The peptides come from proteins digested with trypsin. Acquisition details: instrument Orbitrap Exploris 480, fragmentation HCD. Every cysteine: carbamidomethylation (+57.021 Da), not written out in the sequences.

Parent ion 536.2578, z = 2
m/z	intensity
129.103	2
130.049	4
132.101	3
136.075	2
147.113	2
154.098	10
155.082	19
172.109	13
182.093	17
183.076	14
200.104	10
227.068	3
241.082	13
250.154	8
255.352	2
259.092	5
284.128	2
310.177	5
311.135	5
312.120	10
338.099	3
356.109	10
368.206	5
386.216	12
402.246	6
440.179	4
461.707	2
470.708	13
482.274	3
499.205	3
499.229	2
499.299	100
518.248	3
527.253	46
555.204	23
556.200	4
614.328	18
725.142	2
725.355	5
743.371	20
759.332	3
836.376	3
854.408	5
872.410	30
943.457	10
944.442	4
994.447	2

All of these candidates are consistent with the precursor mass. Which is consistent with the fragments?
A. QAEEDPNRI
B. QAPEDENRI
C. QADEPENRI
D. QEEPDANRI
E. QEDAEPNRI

A
Matches (b and y ions) = 10 for A, 6 for B, 6 for C, 4 for D and 6 for E.

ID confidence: almost certain
Peaks accounted for:
132.101 → y1
172.109 → a2
182.093 → b2-18
183.076 → b2-17
200.104 → b2
241.082 → int EE-18
250.154 → y4^2+
259.092 → int EE
311.135 → b3-18
312.120 → b3-17
368.206 → int PNR
402.246 → y3
440.179 → b4-18
461.707 → b8-18^2+
470.708 → b8^2+
482.274 → y4-17
499.299 → y4
527.253 → precursor-18^2+
555.204 → b5-18
614.328 → y5
725.355 → y6-18
743.371 → y6
854.408 → y7-18
872.410 → y7
943.457 → y8